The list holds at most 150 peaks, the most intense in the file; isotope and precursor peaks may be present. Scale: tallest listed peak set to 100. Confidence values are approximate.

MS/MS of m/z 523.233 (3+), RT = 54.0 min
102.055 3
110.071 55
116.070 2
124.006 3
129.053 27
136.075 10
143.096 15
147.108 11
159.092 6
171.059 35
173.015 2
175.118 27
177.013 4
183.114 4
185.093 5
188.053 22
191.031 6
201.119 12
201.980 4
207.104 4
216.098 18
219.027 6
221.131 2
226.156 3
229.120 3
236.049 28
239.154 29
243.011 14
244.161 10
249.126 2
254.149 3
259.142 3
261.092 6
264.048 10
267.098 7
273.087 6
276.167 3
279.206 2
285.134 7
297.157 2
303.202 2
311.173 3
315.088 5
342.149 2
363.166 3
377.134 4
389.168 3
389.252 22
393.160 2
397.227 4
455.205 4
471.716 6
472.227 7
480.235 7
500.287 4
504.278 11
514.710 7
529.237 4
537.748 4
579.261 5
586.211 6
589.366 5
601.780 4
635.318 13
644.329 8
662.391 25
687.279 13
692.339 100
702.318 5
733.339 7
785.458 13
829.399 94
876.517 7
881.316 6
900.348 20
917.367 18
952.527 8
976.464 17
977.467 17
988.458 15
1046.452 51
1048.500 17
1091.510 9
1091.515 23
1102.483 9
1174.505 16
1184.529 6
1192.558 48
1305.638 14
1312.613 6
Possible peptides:
- NC[Methylthio]LTNFHGMDLTR | high, 99%
Modified residues: methylthio (MMTS) blocking on C2
Calculated mass: 1566.6741 Da
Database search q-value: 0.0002
Source protein: Small ribosomal subunit protein eS1 (RPS3A, A0A662Z1A6)
Observed mass: 1566.677 Da
What each peak is: imm(H) = 110.071; y_1 = 175.118; a_2 = 236.049; y_2-NH3 = 259.142; b_2 = 264.048; y_2 = 276.167; internal TNF = 363.166; b_3 = 377.134; y_3 = 389.252; y_4 = 504.278; y_5 = 635.318; y_6 = 692.339; y_7 = 829.399; y_8 = 976.464; y_8 13C = 977.467

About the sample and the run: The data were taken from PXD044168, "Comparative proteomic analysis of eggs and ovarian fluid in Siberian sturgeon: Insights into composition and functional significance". Species sampled: Acipenser baerii. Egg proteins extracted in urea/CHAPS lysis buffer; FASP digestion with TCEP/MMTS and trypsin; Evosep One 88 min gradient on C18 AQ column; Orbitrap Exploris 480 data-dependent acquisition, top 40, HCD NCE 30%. The digestion used trypsin. Tandem mass spectra were obtained on Orbitrap Exploris 480.